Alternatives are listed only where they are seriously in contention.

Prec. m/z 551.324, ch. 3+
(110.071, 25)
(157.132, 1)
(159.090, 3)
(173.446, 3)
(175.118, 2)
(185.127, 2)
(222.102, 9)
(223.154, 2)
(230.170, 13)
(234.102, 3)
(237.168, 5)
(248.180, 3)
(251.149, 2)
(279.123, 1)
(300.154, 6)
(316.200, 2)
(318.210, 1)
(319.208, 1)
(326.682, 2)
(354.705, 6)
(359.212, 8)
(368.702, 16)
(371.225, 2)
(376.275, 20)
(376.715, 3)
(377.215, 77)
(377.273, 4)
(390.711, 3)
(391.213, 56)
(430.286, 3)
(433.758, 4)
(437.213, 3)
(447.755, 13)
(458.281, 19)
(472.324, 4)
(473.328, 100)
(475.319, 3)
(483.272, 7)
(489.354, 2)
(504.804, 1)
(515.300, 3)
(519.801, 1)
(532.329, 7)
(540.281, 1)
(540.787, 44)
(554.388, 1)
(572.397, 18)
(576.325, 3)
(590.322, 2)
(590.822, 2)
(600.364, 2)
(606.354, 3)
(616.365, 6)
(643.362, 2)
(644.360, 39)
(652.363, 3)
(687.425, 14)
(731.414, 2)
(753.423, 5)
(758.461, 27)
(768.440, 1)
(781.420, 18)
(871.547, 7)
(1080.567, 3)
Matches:
1. [+229.1629]-EVWHLADVPK[+229.1629] - 0.99
Mods: a TMT 6/10/11-plex tag on the N-terminus and a TMT 6/10/11-plex tag on K10; Elemental formula: C72[13C]8H124N16[15N]2O19; Calculated monoisotopic mass: 1650.9499 Da; Cleavages seen: 9 of 9; Residues the ladder does not order: none
Peak assignments:
| m/z | ion |
|---|---|
| 110.071 | H immonium |
| 157.132 | int. LA-CO |
| 159.090 | W immonium |
| 185.127 | int. LA |
| 223.154 | int. HL-CO |
| 230.170 | cleaved tag |
| 237.168 | y2²⁺ |
| 251.149 | int. HL |
| 300.154 | int. LAD |
| 359.212 | b1 |
| 376.275 | y1 |
| 391.213 | b4²⁺ |
| 430.286 | a2 |
| 437.213 | int. HLAD |
| 447.755 | b5²⁺ |
| 458.281 | b2 |
| 473.328 | y2 |
| 483.272 | b6²⁺ |
| 504.804 | y7²⁺ |
| 540.787 | b7²⁺ |
| 554.388 | y3-H2O |
| 572.397 | y3 |
| 590.322 | b8²⁺ |
| 590.822 | b8²⁺ iso1 |
| 616.365 | a3 |
| 644.360 | b3 |
| 687.425 | y4 |
| 753.423 | a4 |
| 758.461 | y5 |
| 781.420 | b4 |
| 871.547 | y6 |
| 1080.567 | b7 |

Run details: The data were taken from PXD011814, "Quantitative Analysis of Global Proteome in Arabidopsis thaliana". The sample was sourced from Arabidopsis thaliana. Sample conditions: material: seedling. Peptides were generated by digestion with trypsin. Instrument: Q Exactive, HCD.